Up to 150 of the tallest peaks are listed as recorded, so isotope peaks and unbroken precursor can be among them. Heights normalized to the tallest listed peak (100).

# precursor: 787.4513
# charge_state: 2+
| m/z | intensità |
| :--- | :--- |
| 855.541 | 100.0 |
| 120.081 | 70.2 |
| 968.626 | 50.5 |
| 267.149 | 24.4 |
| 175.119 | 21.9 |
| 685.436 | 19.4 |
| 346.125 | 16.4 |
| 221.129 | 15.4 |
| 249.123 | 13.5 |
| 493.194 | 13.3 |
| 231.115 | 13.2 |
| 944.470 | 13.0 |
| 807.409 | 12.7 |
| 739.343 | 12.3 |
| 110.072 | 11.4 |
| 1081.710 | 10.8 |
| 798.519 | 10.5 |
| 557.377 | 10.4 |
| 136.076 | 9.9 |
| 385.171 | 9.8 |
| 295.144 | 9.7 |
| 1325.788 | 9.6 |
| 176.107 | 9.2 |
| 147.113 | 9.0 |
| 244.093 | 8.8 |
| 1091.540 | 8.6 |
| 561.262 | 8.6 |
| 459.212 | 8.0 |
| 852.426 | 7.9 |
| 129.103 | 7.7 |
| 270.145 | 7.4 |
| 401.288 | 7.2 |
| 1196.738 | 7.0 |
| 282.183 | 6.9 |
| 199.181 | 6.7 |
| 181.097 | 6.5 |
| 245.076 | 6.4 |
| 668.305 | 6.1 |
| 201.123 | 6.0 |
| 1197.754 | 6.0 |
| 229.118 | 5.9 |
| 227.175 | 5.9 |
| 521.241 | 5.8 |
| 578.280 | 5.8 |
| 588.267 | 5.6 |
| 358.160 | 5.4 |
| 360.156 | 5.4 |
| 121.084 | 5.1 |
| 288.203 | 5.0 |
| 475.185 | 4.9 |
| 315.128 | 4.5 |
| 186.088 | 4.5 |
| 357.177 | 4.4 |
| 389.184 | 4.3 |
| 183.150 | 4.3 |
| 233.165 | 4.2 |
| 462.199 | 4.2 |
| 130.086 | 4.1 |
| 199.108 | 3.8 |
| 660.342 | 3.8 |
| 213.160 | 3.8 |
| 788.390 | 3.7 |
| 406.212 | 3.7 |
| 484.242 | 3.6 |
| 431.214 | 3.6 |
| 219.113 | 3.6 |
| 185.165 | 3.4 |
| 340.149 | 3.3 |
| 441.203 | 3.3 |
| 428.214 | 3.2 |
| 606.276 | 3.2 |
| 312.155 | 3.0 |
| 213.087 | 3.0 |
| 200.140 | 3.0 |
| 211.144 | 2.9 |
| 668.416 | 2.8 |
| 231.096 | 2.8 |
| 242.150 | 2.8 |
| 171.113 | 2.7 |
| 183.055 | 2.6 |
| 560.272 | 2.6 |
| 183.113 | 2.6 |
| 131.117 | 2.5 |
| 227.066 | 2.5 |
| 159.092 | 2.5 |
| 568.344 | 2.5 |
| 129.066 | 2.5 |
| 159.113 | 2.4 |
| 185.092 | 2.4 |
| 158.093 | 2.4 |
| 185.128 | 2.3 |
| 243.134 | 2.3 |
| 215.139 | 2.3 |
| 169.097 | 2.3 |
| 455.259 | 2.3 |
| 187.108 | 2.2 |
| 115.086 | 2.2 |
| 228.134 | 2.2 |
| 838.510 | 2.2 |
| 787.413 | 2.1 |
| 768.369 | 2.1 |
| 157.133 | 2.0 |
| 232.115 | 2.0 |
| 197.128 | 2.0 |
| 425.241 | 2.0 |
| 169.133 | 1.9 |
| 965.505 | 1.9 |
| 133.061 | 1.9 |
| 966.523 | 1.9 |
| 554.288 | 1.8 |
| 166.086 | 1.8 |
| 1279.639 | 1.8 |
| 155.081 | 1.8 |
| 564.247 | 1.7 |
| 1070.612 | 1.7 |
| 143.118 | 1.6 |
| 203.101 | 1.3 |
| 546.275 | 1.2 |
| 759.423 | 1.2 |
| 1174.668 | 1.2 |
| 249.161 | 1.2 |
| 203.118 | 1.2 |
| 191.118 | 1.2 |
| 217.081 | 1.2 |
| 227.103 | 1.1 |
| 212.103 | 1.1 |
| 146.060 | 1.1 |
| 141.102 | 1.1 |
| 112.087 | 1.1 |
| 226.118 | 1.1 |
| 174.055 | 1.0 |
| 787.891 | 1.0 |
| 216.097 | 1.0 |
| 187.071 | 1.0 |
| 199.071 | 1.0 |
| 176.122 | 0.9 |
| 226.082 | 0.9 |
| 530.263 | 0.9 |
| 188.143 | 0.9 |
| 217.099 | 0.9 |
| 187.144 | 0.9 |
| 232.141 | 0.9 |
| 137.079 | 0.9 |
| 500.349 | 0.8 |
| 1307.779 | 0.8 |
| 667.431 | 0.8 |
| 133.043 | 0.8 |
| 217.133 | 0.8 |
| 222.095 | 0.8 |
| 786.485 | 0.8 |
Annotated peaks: y1 = 175.12 | y2 = 288.20 | y3 = 401.29 | y5 = 557.38 | y6 = 685.44 | y7 = 798.52 | y8 = 855.54 | y9 = 968.63 | y10 = 1081.71 | y11 = 1196.74 | y12 = 1325.79 | b2 = 249.12 | b4 = 493.19 | b5 = 606.28 | y1-NH3 = 158.09 | y6-NH3 = 668.42 | y8-NH3 = 838.51 | y12-H2O = 1307.78 | b2-H2O = 231.12 | b3-H2O = 360.16 | b4-H2O = 475.19 | b5-H2O = 588.27 | a2 = 221.13 | a5 = 578.28 | int(IG-CO) = 143.12 | int(IG) = 171.11 | int(VL-CO) = 185.17 | int(QG) = 186.09 | int(LI-CO) = 199.18 | int(DL-CO) = 201.12 | int(TE-CO) = 203.10 | int(TE-H2O) = 213.09 | int(VL) = 213.16 | int(ED-CO) = 217.08 | int(ED-H2O) = 227.07 | int(LI) = 227.18 | int(DL) = 229.12 | int(TE) = 231.10 | int(IQ) = 242.15 | int(ED) = 245.08 | int(EDL-H2O) = 340.15 | int(TED) = 346.13 | int(EDL) = 358.16 | int(TEDL) = 459.21 | R-NH3 immonium = 112.09 | F immonium = 120.08 | F immonium M+1 = 121.08 | y1 M+1 = 176.12
Peptide call: FTEDLIGIQGVLIR (prob. 99%)
Modified residues: none | Chemical formula: C72H120N18O21 | Theoretical neutral mass: 1572.8875 Da | Cleavages seen: 11 of 13 | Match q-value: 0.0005 | Residues the ladder does not order: F1-T2, G10-V11

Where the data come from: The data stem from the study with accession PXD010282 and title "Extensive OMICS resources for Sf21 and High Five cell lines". The study's record names Spodoptera frugiperda and Trichoplusia ni. Peptides were produced with trypsin as the protease. Multiply charged fragments may be listed at their singly charged m/z, since the data were charge-deconvoluted.